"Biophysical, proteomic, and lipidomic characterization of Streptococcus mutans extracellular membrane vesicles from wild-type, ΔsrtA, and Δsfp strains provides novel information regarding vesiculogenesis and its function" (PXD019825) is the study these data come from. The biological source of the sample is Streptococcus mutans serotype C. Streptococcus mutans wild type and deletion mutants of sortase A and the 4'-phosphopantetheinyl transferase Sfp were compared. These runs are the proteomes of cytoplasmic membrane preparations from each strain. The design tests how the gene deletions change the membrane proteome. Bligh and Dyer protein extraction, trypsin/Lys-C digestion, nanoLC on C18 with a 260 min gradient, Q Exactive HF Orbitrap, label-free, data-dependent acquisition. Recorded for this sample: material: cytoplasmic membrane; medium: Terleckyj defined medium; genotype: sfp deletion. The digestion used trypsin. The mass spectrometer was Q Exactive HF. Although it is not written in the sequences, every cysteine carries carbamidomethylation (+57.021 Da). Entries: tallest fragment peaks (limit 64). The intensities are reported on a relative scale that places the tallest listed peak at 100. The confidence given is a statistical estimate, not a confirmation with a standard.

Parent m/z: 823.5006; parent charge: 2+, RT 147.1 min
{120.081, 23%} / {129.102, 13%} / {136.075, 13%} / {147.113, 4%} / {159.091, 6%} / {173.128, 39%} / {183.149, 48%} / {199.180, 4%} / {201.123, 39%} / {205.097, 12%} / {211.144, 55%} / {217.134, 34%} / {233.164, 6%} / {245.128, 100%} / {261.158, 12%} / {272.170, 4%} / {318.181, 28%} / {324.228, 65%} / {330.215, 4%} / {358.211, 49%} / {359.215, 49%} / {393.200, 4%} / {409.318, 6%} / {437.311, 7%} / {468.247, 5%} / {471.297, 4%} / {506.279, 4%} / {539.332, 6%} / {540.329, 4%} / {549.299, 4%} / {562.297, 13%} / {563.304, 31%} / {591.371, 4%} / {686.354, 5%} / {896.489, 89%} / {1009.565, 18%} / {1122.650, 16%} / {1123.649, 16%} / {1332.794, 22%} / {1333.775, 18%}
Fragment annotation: 896.489 (y8+), 324.228 (internal IIP), 358.211 (internal PLF), 201.123 (b2+), 173.128 (a2+), 120.081 (immonium F), 1332.794 (y12+), 1009.565 (y9+), 1123.649 (y10+ 13C), 1122.650 (y10+), 129.102 (y1-H2O+), 437.311 (internal IIPI), 468.247 (y4+), 686.354 (y6+), 471.297 (internal IPLF), 147.113 (y1+)
First choice: SIIPILIPLFASSFK (confidence 99%)
Modified residues: none; Molecular formula: C82H132N16O19; Calculated monoisotopic mass: 1644.9855 Da; Precursor mass error: +0.7 ppm; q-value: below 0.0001; Source protein: Energy-coupling factor transporter transmembrane protein EcfT (ecfT, A0AAX1K1B1); Protein positions: 199-213; Observed mass: 1644.987 Da; Stretches of unproven order: S1-I2, P4-I5, P8-L9, F10-A11, S12-F14